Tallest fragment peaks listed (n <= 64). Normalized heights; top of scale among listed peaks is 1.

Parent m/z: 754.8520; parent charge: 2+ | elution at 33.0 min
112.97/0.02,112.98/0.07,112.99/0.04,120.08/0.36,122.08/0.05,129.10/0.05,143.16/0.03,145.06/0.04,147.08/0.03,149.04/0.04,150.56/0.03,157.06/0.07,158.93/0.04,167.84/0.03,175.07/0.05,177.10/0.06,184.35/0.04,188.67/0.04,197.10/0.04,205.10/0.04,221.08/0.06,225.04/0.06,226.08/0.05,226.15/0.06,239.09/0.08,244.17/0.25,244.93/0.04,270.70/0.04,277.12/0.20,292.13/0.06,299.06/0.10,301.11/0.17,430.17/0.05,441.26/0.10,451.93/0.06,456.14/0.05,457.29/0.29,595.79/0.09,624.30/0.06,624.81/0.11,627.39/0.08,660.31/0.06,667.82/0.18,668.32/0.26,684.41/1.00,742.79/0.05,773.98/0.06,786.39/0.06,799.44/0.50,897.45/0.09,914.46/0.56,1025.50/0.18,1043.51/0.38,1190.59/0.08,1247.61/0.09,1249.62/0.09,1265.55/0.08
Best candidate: SSSGFQ[Deamidated]DDGGLGRPK [0.99]
Modifications: deamidation on Q6; Calculated mass: 1507.6903 Da; Protein match: Cancer/testis antigen 55 (CT55, Q8WUE5); Taxon: Homo sapiens; Residues whose order the peaks leave open: G10-L11, G12-R13, P14-K15
Marked peaks:
112.97/0.02 [?],112.98/0.07 [?],112.99/0.04 [?],120.08/0.36 [F immonium],122.08/0.05 [?],129.10/0.05 [y1-H2O],143.16/0.03 [?],145.06/0.04 [int(SG)],147.08/0.03 [a2],149.04/0.04 [?],150.56/0.03 [?],157.06/0.07 [b2-H2O],158.93/0.04 [?],167.84/0.03 [?],175.07/0.05 [b2],177.10/0.06 [int(GF-CO)],184.35/0.04 [?],188.67/0.04 [?],197.10/0.04 [?],205.10/0.04 [int(GF)],221.08/0.06 [?],225.04/0.06 [?],226.08/0.05 [?],226.15/0.06 [y2-H2O],239.09/0.08 [?],244.17/0.25 [y2],244.93/0.04 [?],270.70/0.04 [?],277.12/0.20 [int(FQ[Deamidated])],292.13/0.06 [int(SGF)],299.06/0.10 [?],301.11/0.17 [b4-H2O],430.17/0.05 [?],441.26/0.10 [?],451.93/0.06 [?],456.14/0.05 [?],457.29/0.29 [y4],595.79/0.09 [y11^2],624.30/0.06 [y12^2],624.81/0.11 [?],627.39/0.08 [y6],660.31/0.06 [?],667.82/0.18 [y13^2],668.32/0.26 [y13^2+i],684.41/1.00 [y7],742.79/0.05 [?],773.98/0.06 [?],786.39/0.06 [?],799.44/0.50 [y8],897.45/0.09 [y9-NH3],914.46/0.56 [y9],1025.50/0.18 [y10-H2O],1043.51/0.38 [y10],1190.59/0.08 [y11],1247.61/0.09 [y12],1249.62/0.09 [?],1265.55/0.08 [b13]

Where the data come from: The sample originates from Homo sapiens. Digestion enzyme: trypsin. Method used for fragmentation: HCD.